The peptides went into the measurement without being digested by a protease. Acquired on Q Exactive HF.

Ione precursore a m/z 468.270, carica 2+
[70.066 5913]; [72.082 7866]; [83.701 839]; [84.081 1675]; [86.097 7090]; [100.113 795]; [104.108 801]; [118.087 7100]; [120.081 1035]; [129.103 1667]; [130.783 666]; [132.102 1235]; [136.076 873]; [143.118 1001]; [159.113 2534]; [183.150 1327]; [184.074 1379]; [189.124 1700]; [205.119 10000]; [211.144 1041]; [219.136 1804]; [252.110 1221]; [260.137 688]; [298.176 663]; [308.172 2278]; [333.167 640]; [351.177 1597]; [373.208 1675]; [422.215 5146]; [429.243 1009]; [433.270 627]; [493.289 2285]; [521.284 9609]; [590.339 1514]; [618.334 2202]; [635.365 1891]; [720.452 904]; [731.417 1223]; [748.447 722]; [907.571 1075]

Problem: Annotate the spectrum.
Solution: 70.066: immonium P, 72.082: immonium V, 86.097: immonium L/I, 118.087: y1, 143.118: a2, 183.150: internal PL-CO, 205.119: y2, 211.144: internal PL, 252.110: internal HN, 298.176: internal PLS, 308.172: b3, 351.177: internal VHN, 422.215: b4, 493.289: a5, 521.284: b5, 590.339: a6, 618.334: b6, 731.417: b7

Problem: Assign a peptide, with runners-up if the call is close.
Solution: AVHNVPLSV (prob. 99%)

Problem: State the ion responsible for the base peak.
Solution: The peak at m/z 205.119 is y2: the last 2 residues (SV), charge 1+.

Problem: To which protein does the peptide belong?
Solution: Sulfiredoxin-1 (SRXN1, Q9BYN0), residues 40 to 48.